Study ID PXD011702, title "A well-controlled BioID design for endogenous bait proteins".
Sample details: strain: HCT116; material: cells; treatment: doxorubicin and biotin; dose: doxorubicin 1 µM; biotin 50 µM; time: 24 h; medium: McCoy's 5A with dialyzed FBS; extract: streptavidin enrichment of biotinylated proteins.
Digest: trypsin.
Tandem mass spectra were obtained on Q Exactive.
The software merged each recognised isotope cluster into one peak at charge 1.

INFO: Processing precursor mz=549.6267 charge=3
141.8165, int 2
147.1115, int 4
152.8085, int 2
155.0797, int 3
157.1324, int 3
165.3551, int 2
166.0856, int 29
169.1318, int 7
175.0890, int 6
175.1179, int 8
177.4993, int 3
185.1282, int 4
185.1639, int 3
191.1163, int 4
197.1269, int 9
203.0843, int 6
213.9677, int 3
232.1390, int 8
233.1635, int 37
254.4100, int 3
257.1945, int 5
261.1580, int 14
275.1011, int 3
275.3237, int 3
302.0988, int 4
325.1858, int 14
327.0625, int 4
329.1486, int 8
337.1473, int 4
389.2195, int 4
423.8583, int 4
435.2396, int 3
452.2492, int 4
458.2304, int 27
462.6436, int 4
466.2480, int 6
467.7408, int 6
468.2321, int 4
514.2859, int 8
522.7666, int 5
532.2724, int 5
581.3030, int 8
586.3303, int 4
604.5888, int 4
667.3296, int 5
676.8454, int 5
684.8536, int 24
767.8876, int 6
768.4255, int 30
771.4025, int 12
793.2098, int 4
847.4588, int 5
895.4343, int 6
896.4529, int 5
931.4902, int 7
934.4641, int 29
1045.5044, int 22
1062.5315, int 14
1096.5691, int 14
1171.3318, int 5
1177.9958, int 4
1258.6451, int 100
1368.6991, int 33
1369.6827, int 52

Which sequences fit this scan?
LFQPVQYGQKPEGR [almost certain]

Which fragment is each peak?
{"175.1179": "y1 +R", "232.1390": "y2 +G", "458.2304": "y4 +PE", "586.3303": "y5 +K", "771.4025": "y7 +GQ", "934.4641": "y8 +Y", "467.7408": "y8²⁺", "1062.5315": "y9 +Q", "581.3030": "y10²⁺ +V", "1258.6451": "y11 +P", "261.1580": "b2 +LF", "389.2195": "b3 +Q", "1045.5044": "y9-NH3", "522.7666": "y9-H2O²⁺", "1368.6991": "y12-H2O", "1369.6827": "y12-NH3", "684.8536": "y12-H2O²⁺", "233.1635": "a2", "169.1318": "int(PV-CO)", "197.1269": "int(PV)", "325.1858": "int(QPV)"}

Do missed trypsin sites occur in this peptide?
There are none.

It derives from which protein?
E1A-binding protein p400 (EP400, Q96L91), residues 1463 to 1476.

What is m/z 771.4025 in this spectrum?
Identity of m/z 771.4025: y7 - the last 7 residues (GQKPEGR), charge 1+.

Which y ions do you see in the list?
y1, y2, y4, y5, y7, y8, y9, y10 and y11.